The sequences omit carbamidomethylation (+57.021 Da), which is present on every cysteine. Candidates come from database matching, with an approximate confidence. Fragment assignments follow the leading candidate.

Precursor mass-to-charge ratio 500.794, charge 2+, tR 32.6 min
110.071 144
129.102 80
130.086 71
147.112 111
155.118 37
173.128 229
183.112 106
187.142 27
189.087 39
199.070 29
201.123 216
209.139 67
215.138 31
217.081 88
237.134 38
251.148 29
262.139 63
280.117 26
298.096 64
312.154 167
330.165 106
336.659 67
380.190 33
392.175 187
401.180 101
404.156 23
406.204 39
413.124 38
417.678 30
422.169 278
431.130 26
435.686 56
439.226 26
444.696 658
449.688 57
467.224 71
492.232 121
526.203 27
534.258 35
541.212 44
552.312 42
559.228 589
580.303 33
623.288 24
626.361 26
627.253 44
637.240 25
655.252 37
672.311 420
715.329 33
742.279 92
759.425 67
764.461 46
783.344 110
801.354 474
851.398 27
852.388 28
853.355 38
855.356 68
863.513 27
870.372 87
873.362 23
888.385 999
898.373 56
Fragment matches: [(110.071, "immonium H"), (129.102, "y1-18"), (130.086, "y1-17"), (147.112, "y1"), (209.139, "a2"), (237.134, "b2"), (262.139, "y2"), (626.361, "b5"), (764.461, "y6"), (863.513, "y7")]
Top hit: HVLIYLDK, 60% or another sequence or form, 40%

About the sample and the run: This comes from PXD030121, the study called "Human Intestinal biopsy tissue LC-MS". Sampled organism(s): Homo sapiens. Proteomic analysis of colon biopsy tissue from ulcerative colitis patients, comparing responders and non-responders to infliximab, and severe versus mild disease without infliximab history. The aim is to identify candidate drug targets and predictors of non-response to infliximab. The sample: material: colon biopsy tissue; clinical group: severe ulcerative colitis; treatment: none (no infliximab history). Proteolysis was carried out with trypsin. The instrument in this experiment was Orbitrap Exploris 480; ions were fragmented by HCD.